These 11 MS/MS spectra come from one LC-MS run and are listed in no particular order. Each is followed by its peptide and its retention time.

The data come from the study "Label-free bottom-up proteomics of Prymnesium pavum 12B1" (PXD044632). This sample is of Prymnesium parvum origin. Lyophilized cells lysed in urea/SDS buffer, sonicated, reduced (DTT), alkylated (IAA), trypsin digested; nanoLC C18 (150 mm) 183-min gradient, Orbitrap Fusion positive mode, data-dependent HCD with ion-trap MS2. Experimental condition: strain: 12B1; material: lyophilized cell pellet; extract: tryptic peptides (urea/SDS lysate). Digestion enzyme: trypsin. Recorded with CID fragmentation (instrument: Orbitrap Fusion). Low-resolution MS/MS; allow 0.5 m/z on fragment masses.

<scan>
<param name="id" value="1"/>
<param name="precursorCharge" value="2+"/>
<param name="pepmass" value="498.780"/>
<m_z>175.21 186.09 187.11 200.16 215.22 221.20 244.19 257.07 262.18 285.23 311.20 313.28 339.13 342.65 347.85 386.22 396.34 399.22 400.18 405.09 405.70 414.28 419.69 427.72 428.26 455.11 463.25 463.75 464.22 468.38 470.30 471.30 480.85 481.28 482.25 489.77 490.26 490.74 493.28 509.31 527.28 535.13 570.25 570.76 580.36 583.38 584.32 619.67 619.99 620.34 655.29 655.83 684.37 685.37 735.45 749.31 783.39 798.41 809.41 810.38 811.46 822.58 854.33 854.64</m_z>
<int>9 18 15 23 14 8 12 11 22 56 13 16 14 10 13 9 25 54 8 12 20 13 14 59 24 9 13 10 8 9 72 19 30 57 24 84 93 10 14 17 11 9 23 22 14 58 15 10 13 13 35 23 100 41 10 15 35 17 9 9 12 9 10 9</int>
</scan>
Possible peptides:
1) AAGLTIAHSR (0.99)
Ions assigned: y1 at 175.21, b3 at 200.16, y2-H2O at 244.19, y2 at 262.18, a4 at 285.23, b4 at 313.28, b5-H2O at 396.34, y3 at 399.22, y3+i at 400.18, b5 at 414.28, y8²⁺ at 427.72, y4 at 470.30, y4+i at 471.30, precursor-H2O²⁺ at 489.77, b6-H2O at 509.31, b6 at 527.28, b7-H2O at 580.36, y5 at 583.38, y5+i at 584.32, y6 at 684.37, y6+i at 685.37, b8 at 735.45, b9 at 822.58, y8 at 854.64
Elution time: 24.1 minutes

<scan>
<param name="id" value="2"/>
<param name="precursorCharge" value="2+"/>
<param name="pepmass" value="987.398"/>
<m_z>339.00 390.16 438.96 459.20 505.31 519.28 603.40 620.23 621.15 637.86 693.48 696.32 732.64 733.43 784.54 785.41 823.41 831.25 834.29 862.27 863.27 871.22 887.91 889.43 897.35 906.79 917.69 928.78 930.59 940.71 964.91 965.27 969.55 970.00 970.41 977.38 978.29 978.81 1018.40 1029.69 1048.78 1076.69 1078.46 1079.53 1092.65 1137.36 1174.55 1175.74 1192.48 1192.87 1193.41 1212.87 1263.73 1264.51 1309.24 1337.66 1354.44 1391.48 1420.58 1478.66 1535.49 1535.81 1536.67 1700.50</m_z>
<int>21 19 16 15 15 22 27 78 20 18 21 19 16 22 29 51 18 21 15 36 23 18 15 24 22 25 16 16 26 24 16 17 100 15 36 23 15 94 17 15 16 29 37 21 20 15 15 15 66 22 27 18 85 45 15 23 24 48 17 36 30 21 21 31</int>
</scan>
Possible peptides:
1) C(+57.02)YDGSQANTDELTEDQK (0.99)
Ions assigned: y3 at 390.16, b3 at 438.96, y4 at 519.28, y5 at 620.23, y5+i at 621.15, y12²⁺ at 696.32, y6 at 733.43, y7 at 862.27, y7+i at 863.27, y8 at 977.38, precursor-H2O²⁺ at 978.81, y9 at 1078.46, y9+i at 1079.53, y10 at 1192.48, y11 at 1263.73, b12 at 1354.44, y12 at 1391.48, y13 at 1478.66, y14 at 1535.49
Elution time: 48.5 minutes

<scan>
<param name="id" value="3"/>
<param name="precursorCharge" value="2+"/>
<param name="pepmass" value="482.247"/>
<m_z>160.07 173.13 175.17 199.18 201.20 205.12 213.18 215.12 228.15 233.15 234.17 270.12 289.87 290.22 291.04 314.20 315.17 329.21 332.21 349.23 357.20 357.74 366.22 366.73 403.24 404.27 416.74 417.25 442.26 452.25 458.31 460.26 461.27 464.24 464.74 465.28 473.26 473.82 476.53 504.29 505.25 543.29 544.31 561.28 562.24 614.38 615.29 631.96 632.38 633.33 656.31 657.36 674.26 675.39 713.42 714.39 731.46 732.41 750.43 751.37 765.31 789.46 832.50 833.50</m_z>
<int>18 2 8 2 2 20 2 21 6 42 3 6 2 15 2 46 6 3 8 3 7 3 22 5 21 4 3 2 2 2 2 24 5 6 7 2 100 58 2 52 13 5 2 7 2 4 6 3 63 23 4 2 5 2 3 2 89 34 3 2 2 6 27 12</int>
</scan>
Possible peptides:
1) MTVQTLDR (0.99)
Ions assigned: y1 at 175.17, a2 at 205.12, b2-H2O at 215.12, b2 at 233.15, y2 at 290.22, b3-H2O at 314.20, b3 at 332.21, y6²⁺ at 366.22, y3 at 403.24, y3+i at 404.27, y7²⁺ at 416.74, b4-H2O at 442.26, b4 at 460.26, b4+i at 461.27, precursor-H2O²⁺ at 473.26, y4 at 504.29, y4+i at 505.25, b5-H2O at 543.29, b5 at 561.28, b5+i at 562.24, y5-H2O at 614.38, y5-NH3 at 615.29, y5 at 632.38, y5+i at 633.33, b6-H2O at 656.31, y6-H2O at 713.42, y6 at 731.46, y6+i at 732.41, b7 at 789.46, y7 at 832.50, y7+i at 833.50
Elution time: 42.3 minutes

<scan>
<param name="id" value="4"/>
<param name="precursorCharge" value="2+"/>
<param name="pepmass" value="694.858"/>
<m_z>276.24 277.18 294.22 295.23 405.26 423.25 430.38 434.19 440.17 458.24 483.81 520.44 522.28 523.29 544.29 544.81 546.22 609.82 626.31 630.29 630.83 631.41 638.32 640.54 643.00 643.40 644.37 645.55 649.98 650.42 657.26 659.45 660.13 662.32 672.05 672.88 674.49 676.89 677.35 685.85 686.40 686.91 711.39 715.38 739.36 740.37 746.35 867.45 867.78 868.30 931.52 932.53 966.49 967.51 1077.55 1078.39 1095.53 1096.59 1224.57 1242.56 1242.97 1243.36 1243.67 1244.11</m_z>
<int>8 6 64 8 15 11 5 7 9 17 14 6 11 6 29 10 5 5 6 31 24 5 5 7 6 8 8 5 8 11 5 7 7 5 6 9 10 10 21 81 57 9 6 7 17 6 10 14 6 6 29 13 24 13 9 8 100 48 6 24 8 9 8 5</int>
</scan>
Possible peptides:
1) EGDRPAIQVEFK (0.99)
Ions assigned: y2-H2O at 276.24, y2 at 294.22, y3-H2O at 405.26, y3 at 423.25, b4-H2O at 440.17, b4 at 458.24, b9²⁺ at 483.81, y4 at 522.28, y9²⁺ at 544.29, b6 at 626.31, y11²⁺ at 630.29, y5 at 650.42, precursor-H2O²⁺ at 685.85, a7 at 711.39, b7 at 739.36, b7+i at 740.37, y6-NH3 at 746.35, b8 at 867.45, y8 at 931.52, y8+i at 932.53, b9 at 966.49, b9+i at 967.51, b10-H2O at 1077.55, b10 at 1095.53, b10+i at 1096.59, b11-H2O at 1224.57, b11 at 1242.56
Elution time: 59.2 minutes

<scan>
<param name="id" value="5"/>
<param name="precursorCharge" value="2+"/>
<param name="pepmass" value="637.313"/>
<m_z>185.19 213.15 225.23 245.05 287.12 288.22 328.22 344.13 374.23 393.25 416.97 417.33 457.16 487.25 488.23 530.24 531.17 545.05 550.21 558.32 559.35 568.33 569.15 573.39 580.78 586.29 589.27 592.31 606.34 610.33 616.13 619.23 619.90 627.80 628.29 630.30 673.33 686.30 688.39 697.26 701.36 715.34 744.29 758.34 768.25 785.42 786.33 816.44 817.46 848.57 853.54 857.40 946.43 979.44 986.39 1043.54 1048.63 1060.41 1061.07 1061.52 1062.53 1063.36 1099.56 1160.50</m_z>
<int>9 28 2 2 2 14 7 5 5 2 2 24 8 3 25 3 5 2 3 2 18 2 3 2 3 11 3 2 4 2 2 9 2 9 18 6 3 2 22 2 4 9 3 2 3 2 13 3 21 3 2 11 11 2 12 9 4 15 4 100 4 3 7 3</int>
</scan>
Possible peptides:
1) IVDEEEAAELR (0.99)
Ions assigned: a2 at 185.19, b2 at 213.15, y2 at 288.22, b3 at 328.22, y3 at 417.33, b4 at 457.16, y4 at 488.23, a5 at 558.32, y5 at 559.35, b5-H2O at 568.33, y10²⁺ at 580.78, b5 at 586.29, precursor-H2O²⁺ at 628.29, y6 at 688.39, b6-H2O at 697.26, b6 at 715.34, a7 at 758.34, b7 at 786.33, y7 at 817.46, b8 at 857.40, y8 at 946.43, b9 at 986.39, y9-H2O at 1043.54, y9 at 1061.52, y9+i at 1062.53, b10 at 1099.56, y10 at 1160.50
Elution time: 56.9 minutes

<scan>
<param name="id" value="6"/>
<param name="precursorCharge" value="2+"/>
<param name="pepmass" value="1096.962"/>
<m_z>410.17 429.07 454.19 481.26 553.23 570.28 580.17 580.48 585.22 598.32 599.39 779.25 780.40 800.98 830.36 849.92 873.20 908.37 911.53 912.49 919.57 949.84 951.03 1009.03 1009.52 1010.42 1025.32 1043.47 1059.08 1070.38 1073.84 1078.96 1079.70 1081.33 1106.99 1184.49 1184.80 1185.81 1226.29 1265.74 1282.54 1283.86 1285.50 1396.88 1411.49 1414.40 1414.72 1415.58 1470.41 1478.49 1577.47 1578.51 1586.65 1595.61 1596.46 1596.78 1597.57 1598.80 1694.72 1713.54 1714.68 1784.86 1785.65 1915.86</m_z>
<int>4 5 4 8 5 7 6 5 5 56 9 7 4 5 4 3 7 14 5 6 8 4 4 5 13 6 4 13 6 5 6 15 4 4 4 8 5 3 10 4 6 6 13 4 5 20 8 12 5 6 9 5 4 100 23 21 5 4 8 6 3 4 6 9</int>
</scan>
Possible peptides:
1) YYTAVPSEDGTTEGNQAMTSA (0.99)
Ions assigned: b3-H2O at 410.17, b4-H2O at 481.26, a5 at 570.28, b5-H2O at 580.17, b5 at 598.32, b5+i at 599.39, y8 at 779.25, y8+i at 780.40, y9 at 908.37, b8 at 911.53, y10 at 1009.52, y10+i at 1010.42, b11 at 1184.49, y13 at 1282.54, b12 at 1285.50, y14 at 1411.49, b13 at 1414.40, y16-H2O at 1577.47, y16-H2O+i at 1578.51, y16 at 1595.61, y16+i at 1596.46, y17 at 1694.72, b16 at 1713.54, b16+i at 1714.68, b17 at 1784.86, b18 at 1915.86
Elution time: 77.3 minutes

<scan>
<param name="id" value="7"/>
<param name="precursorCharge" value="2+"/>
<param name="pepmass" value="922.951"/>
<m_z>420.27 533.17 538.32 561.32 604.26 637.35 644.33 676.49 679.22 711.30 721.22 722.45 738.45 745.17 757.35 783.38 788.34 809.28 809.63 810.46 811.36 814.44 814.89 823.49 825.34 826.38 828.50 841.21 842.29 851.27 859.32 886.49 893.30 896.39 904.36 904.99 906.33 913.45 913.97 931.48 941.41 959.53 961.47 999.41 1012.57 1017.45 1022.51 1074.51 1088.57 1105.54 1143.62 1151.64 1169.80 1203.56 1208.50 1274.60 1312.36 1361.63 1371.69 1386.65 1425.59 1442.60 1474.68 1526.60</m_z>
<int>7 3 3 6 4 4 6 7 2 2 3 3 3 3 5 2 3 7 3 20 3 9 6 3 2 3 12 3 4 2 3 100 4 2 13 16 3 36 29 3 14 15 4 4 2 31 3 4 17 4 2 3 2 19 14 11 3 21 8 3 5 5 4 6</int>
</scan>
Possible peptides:
1) IGVTLSADAMPLDQEER (0.99)
Ions assigned: y4 at 561.32, b8 at 757.35, b9-H2O at 810.46, b9-H2O+i at 811.36, b9 at 828.50, y7 at 886.49, precursor-H2O²⁺ at 913.45, b10-H2O at 941.41, b10 at 959.53, y8-H2O at 999.41, y8 at 1017.45, y9 at 1088.57, b12-H2O at 1151.64, b12 at 1169.80, y10 at 1203.56, y11 at 1274.60, y12 at 1361.63, y13 at 1474.68
Elution time: 89.7 minutes

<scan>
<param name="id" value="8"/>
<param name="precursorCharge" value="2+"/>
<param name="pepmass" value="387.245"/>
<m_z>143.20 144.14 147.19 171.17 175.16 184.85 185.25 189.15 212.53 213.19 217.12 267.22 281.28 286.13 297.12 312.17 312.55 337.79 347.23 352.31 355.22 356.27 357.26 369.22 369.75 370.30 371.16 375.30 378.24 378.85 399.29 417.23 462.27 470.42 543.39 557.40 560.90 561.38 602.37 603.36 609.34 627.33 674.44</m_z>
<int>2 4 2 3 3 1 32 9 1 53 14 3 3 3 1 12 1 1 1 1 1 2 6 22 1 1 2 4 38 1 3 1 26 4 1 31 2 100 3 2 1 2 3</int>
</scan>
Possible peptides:
1) VLVSSLR (0.99)
Ions assigned: y1 at 175.16, a2 at 185.25, b2 at 213.19, y5²⁺ at 281.28, b3 at 312.17, y3-H2O at 357.26, y3 at 375.30, precursor-H2O²⁺ at 378.24, b4 at 399.29, y4 at 462.27, y5 at 561.38, y6 at 674.44
Elution time: 43.2 minutes

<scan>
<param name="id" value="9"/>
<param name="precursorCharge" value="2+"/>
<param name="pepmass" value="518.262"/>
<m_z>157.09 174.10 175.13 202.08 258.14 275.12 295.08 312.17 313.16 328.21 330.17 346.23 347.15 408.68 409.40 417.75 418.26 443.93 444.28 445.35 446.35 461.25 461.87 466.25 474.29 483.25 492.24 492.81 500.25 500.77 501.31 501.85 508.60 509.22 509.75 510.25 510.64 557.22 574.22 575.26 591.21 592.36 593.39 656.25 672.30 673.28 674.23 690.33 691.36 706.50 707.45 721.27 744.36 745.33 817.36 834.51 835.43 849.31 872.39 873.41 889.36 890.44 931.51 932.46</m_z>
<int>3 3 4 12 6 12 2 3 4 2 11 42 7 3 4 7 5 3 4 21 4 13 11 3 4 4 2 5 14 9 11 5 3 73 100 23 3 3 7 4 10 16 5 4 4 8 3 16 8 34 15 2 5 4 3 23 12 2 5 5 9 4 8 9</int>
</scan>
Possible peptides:
1) NSQNFVAQK (0.99)
Ions assigned: a2 at 174.10, b2 at 202.08, y2-NH3 at 258.14, y2 at 275.12, b3-H2O at 312.17, b3-NH3 at 313.16, y3-H2O at 328.21, b3 at 330.17, y3 at 346.23, b4 at 444.28, y4 at 445.35, y4+i at 446.35, y8²⁺ at 461.25, precursor-H2O²⁺ at 509.75, b5 at 591.21, y5 at 592.36, y5+i at 593.39, b6-H2O at 672.30, b6-NH3 at 673.28, b6-NH3+i at 674.23, b6 at 690.33, b6+i at 691.36, y6 at 706.50, y6+i at 707.45, b7-NH3 at 744.36, y7-NH3 at 817.36, y7 at 834.51, y7+i at 835.43, b8-NH3 at 872.39, b8 at 889.36, b8+i at 890.44
Elution time: 21.0 minutes

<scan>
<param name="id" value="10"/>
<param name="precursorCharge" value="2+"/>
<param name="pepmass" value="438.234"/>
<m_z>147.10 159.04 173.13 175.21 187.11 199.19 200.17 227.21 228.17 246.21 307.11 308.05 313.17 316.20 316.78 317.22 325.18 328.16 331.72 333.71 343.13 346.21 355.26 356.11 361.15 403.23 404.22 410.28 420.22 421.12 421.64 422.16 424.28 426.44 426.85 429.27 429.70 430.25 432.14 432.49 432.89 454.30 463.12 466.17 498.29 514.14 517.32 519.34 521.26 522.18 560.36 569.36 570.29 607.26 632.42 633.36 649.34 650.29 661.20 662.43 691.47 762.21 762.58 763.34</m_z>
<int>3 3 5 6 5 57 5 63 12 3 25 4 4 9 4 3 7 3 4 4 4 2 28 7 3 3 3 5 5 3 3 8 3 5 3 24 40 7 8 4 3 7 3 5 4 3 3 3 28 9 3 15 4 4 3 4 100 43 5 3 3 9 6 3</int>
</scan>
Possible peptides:
1) ILQVDC(+57.02)K (0.99)
Ions assigned: y1 at 147.10, a2 at 199.19, b2 at 227.21, y2 at 307.11, y5-H2O²⁺ at 316.20, b3 at 355.26, b3+i at 356.11, y3-H2O at 404.22, y3 at 422.16, precursor-H2O²⁺ at 429.27, b4 at 454.30, y4 at 521.26, y4+i at 522.18, b5 at 569.36, b5+i at 570.29, y5 at 649.34, y5+i at 650.29, y6 at 762.21
Elution time: 32.3 minutes

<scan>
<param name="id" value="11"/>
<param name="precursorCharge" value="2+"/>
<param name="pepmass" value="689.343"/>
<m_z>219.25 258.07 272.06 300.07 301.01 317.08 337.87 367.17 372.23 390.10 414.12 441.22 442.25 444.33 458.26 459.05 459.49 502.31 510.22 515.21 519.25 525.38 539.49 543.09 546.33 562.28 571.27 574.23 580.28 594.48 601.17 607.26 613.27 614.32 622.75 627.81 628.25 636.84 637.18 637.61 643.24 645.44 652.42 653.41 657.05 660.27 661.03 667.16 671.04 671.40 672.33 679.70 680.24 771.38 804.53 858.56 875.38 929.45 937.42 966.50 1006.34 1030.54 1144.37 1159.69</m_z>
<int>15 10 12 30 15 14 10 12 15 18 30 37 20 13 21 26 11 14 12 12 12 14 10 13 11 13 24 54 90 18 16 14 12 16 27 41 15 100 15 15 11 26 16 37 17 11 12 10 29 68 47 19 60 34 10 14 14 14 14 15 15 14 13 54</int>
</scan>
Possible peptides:
1) KQIASDGASATEIS (0.99)
Ions assigned: y2 at 219.25, b4 at 441.22, y5-H2O at 502.31, b5-H2O at 510.22, b12²⁺ at 580.28, y6 at 607.26, b13²⁺ at 636.84, b6 at 643.24, y7-H2O at 660.27, precursor-H2O²⁺ at 680.24, b8 at 771.38, b9 at 858.56, b10 at 929.45, y10 at 937.42, b11 at 1030.54, b12 at 1159.69
Elution time: 36.4 minutes